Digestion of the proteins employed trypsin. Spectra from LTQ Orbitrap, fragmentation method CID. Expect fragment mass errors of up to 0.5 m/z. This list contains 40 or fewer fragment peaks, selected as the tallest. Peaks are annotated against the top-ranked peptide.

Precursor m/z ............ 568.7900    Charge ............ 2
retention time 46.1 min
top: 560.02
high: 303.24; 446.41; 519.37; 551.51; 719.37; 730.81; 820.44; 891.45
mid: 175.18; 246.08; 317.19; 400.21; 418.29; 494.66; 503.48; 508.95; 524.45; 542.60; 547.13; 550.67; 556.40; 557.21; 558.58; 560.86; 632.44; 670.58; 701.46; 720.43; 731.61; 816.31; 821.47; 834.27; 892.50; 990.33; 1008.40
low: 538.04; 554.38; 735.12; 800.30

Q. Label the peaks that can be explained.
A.
m/z 303.24: y2 +RK
m/z 519.37: y4 +TD
m/z 632.44: y5 +L
m/z 820.44: y7 +TS
m/z 891.45: y8 +A
m/z 446.41: y8++
m/z 503.48: y9++ +N
m/z 246.08: b2 +MN
m/z 317.19: b3 +A
m/z 834.27: b8
m/z 816.31: b8-H2O
m/z 418.29: y3 or b4
m/z 719.37: y6 or b7
m/z 560.02: prec-H2O++
m/z 821.47: y7 isotope
m/z 892.50: y8 isotope

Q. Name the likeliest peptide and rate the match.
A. MNATSLTDRK
Assignment confidence: firm
Alternatives: n/a